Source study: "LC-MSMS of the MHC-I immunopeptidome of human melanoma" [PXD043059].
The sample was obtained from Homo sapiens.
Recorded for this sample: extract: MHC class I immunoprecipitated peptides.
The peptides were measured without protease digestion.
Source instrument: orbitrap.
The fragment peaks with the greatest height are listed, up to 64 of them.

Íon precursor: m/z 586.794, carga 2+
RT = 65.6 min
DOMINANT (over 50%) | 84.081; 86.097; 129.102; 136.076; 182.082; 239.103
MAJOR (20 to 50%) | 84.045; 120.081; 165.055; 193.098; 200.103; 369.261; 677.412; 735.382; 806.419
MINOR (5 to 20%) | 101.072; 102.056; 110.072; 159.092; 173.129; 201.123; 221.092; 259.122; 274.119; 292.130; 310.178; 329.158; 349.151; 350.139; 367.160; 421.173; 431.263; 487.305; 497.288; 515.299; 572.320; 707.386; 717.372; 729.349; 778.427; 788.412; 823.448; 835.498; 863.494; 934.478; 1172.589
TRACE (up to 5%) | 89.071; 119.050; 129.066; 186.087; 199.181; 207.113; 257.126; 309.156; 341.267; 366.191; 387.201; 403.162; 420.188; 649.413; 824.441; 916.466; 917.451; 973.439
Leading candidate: KSWLGYAQGY, probability 0.99
PTMs: none; Monoisotopic mass: 1171.5662 Da; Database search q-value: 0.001; From protein: E3 ubiquitin-protein ligase MYCBP2 (MYCBP2, O75592); Residues: 413-422; Taxon: Homo sapiens; Measured neutral mass: 1171.573 Da; Order taken from the database: K1-L4
Ions assigned:
ion	m/z
immonium Q-NH3	84.045
immonium K-NH3	84.081
immonium L/I	86.097
immonium Q	101.072
immonium Y	136.076
immonium W	159.092
y(1)	182.082
int(QG)	186.087
int(AQ)	200.103
y(2)-H2O	221.092
y(2)	239.103
int(AQG)	257.126
int(SW)	274.119
int(GYA)	292.130
y(3)-H2O	349.151
y(3)-NH3	350.139
y(3)	367.160
int(SWL)	387.201
y(4)-H2O	420.188
y(4)-NH3	421.173
a(4)	487.305
b(4)-H2O	497.288
b(4)	515.299
b(5)	572.320
a(6)	707.386
b(6)-H2O	717.372
b(6)	735.382
a(7)	778.427
b(7)-H2O	788.412
b(7)	806.419
b(8)-H2O	916.466
b(8)-NH3	917.451
b(8)	934.478